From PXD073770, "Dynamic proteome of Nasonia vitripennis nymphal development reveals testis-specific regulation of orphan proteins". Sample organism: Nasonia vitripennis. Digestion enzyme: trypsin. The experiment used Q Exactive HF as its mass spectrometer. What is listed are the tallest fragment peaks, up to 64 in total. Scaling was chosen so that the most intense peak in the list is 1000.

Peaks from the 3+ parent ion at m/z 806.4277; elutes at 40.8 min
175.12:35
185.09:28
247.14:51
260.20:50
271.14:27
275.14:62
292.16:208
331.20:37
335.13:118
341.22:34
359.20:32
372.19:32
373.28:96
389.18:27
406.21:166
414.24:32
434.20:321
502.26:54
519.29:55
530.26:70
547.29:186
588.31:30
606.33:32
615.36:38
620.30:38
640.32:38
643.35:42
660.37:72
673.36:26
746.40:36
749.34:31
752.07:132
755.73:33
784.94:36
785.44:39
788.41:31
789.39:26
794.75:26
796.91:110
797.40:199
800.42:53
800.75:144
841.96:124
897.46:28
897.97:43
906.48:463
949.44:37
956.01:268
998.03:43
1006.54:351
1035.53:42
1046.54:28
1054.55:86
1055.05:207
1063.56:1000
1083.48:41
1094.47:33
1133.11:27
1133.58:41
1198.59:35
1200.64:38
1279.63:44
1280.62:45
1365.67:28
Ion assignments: 175.12 -> y1; 359.20 -> y3; 784.94 -> y13^2+; 841.96 -> y14^2+; 906.48 -> y15^2+; 956.01 -> y16^2+; 1006.54 -> y17^2+; 1063.56 -> y18^2+; 752.07 -> y19^3+; 292.16 -> b2; 406.21 -> b3; 606.33 -> b5; 588.31 -> b10^2+; 897.46 -> y15-H2O^2+; 897.97 -> y15-NH3^2+; 998.03 -> y17-NH3^2+; 1054.55 -> y18-H2O^2+; 1055.05 -> y18-NH3^2+; 275.14 -> b2-NH3; 389.18 -> b3-NH3; 530.26 -> b9-NH3^2+; 800.42 -> precursor-H2O^3+; 800.75 -> precursor-NH3^3+; 185.09 -> PS internal; 785.44 -> y13^2+ isotope
Possible identities:
* YKNTVENNLVLYHISNRPSR | fairly confident, 90%
PTMs: none
Calculated monoisotopic mass: 2416.2611 Da
Intensity explained: 62%
Bond coverage: 10 of 19
Residues the ladder does not order: N8-V10, L11-R17, P18-S19